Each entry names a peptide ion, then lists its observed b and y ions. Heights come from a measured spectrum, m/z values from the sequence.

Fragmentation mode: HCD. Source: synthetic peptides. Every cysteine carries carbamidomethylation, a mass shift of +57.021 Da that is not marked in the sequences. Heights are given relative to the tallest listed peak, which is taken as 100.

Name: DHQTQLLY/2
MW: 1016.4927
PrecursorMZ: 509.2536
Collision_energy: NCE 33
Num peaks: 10
182.081 88 y1
253.093 19 b2
295.165 17 y2
305.633 10 b5(2+)
362.175 4 b6(2+)
381.152 29 b3
482.199 21 b4
610.258 100 b5
723.342 98 b6
836.426 12 b7

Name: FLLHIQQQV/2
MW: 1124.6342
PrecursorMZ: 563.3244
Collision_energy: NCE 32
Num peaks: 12
118.086 40 y1
246.145 16 y2
261.160 43 b2
374.244 7 b3
376.726 23 b6(2+)
440.756 40 b7(2+)
511.303 92 b4
624.387 78 b5
752.445 100 b6
865.489 52 y7
880.504 79 b7
1008.562 9 b8

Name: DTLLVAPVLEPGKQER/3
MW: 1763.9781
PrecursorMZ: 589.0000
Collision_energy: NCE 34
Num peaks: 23
175.119 5 y1
217.082 24 b2
330.166 26 b3
357.698 11 y6(2+)
422.220 1 y7(2+)
432.220 2 y3
443.250 11 b4
478.762 9 y8(2+)
528.296 4 y9(2+)
542.318 2 b5
576.822 100 y10(2+)
612.341 50 y11(2+)
613.356 11 b6
617.337 3 y5
661.875 21 y12(2+)
714.389 59 y6
718.417 9 y13(2+)
774.959 2 y14(2+)
843.432 16 y7
956.516 16 y8
1055.584 4 y9
1152.637 10 y10
1223.674 2 y11

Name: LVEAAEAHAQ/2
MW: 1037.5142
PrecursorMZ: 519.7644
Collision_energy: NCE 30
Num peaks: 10
147.076 90 y1
213.160 60 b2
218.114 4 y2
355.172 20 y3
426.210 23 y4
555.252 13 y5
626.289 27 y6
697.326 39 y7
826.369 100 y8
925.437 11 y9